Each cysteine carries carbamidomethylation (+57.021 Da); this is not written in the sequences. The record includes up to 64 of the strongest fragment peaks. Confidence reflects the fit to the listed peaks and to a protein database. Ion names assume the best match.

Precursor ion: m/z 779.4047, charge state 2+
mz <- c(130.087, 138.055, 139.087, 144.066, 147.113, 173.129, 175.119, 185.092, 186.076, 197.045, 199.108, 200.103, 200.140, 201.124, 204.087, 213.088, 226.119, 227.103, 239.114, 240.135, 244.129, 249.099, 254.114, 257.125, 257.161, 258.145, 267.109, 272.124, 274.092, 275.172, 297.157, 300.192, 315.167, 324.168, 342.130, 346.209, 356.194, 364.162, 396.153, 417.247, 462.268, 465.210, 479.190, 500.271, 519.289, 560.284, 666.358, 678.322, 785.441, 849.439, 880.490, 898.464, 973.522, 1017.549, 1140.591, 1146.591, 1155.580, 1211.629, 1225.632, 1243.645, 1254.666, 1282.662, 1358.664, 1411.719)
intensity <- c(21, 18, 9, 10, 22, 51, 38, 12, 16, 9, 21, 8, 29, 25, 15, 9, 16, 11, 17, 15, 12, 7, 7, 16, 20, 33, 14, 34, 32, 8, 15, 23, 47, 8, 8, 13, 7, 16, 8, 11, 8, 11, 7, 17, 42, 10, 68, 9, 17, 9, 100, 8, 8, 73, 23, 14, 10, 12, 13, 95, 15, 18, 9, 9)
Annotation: y1 +R 175.119; y4 +SVT 462.268; y5 +G 519.289; y6 +F 666.358; y8 +TL 880.490; y9 +H 1017.549; y10 +E 1146.591; y11 +P 1243.645; y12 +D 1358.664; b2 +AK 200.140; b3 +D 315.167; b6 +PEH 678.322; y9-H2O^2 500.271; y11-H2O 1225.632; b3-H2O 297.157; int. VT-CO 173.129; int. DP-CO 185.092; int. PE-CO 199.108; int. VT 201.124; int. DP 213.088; int. PE 227.103; int. HT 239.114; int. KD 244.129; int. EH-H2O 249.099; int. EH 267.109; int. DPE 342.130; int. PEH 364.162; int. PEHT 465.210; int. DPEH 479.190
Best match: AKDPEHTLFGSVTR - confident
Chemical formula: C68H108N20O22; Calculated monoisotopic mass: 1556.7947 Da; Share of listed intensity explained: 61%; Bond coverage: 9 of 13; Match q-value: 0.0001; From protein: Complement C1s subcomponent (C1S, A0A9L0SXE9); Organism: Equus caballus; Neutral mass: 1556.795 Da; Order not shown by the fragments: A1-K2, T7-L8, S11-T13

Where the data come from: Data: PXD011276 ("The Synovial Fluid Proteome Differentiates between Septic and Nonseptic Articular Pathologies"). Derived from Equus caballus. Sample details: material: synovial fluid; health: healthy; collection: post mortem, abattoir; extract: ProteoMiner low-abundance protein enrichment, on-bead tryptic digest. Cleavage enzyme: trypsin. Source instrument: Q Exactive.